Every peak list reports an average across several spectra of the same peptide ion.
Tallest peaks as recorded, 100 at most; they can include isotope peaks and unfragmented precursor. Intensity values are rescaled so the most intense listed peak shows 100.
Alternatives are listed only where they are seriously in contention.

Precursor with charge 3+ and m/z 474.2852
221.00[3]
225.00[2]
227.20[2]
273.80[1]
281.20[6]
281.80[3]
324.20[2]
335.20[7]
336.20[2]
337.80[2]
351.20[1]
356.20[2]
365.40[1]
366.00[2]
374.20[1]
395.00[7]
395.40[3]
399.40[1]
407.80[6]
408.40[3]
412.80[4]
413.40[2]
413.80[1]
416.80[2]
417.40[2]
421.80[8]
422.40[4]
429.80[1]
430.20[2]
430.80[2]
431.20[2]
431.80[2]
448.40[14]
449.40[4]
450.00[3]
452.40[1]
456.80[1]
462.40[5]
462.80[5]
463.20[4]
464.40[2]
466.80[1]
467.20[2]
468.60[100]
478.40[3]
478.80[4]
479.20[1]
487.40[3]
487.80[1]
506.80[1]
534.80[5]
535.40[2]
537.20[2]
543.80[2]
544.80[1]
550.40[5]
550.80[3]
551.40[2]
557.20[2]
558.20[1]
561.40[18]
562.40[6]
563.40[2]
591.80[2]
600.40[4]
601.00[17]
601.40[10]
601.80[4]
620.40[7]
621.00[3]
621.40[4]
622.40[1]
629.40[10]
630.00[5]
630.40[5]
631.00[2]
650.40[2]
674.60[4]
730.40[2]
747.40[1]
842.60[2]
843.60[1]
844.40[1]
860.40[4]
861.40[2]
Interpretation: YGTSKPLIILTSK
Estimated confidence: high, 99%
Other possibilities: none in contention
Matched intensity: 49%
Residues the ladder does not order: Y1-G2, S4-K5, P6-L7, T11-K13
Peak assignments: 221.00 b2, 335.20 y3, 337.80 y6 2+, 448.40 y4, 449.40 y4 M+1, 468.60 precursor-H2O 3+, 487.40 b9 2+, 537.20 b5, 550.40 y10 2+, 561.40 y5, 562.40 y5 M+1, 601.00 y11 2+, 674.60 y6, 860.40 b8, 861.40 b8 M+1

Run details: This one is from Danio rerio. Spectra were acquired by CID fragmentation. The fragment scans are low resolution (about ±0.5 m/z).